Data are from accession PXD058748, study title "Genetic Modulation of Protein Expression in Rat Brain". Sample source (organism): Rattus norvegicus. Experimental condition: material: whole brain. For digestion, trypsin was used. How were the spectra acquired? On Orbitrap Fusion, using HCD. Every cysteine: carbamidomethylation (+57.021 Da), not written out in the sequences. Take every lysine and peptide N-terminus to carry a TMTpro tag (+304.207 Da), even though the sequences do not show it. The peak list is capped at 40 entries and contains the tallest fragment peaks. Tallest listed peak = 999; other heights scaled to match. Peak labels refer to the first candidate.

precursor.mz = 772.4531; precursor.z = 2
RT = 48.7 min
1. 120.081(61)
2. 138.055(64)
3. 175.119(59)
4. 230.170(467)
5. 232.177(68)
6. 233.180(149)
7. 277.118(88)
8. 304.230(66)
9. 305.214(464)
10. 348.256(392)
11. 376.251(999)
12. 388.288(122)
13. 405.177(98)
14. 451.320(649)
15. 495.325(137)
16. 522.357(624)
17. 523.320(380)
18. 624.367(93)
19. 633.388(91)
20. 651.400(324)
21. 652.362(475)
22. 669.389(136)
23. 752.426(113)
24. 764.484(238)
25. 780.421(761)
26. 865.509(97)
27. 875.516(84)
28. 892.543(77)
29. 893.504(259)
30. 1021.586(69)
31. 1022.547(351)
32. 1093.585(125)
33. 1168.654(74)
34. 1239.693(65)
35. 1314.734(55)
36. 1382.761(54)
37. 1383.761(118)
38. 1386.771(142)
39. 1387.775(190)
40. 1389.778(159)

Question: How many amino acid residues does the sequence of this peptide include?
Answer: Number of residues: 8.

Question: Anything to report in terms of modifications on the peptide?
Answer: Nope.

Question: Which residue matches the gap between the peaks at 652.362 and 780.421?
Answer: Delta = 128.059; match: glutamine (Q) (residue mass 128.059).

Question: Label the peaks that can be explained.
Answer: 120.081: immonium F, 277.118: int(FE), 305.214: cleaved tag, 348.256: a1, 376.251: b1, 405.177: int(FEQ), 451.320: y1, 495.325: a2, 522.357: y2, 523.320: b2, 624.367: a3, 633.388: y3-H2O, 651.400: y3, 652.362: b3, 752.426: a4, 764.484: y4, 780.421: b4, 865.509: a5, 875.516: y5-NH3, 892.543: y5, 893.504: b5, 1021.586: y6, 1022.547: b6, 1093.585: b7, 1168.654: y7

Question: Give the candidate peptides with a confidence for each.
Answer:
  AFEQLEAK | 99%

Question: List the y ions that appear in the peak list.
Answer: y1, y2, y3, y4, y5, y6 and y7.

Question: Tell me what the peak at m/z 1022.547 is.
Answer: The m/z 1022.547 peak is b6, meaning the first 6 residues (AFEQLE), charge 1+.

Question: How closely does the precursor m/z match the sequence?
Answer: With a calculated m/z of 772.4524, the error comes to +0.9 ppm.

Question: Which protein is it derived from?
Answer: Outer kinetochore KNL1 complex subunit ZWINT (Zwint, Q8VIL3), residues 156 to 163 (not unique: other genes encoding it, 1).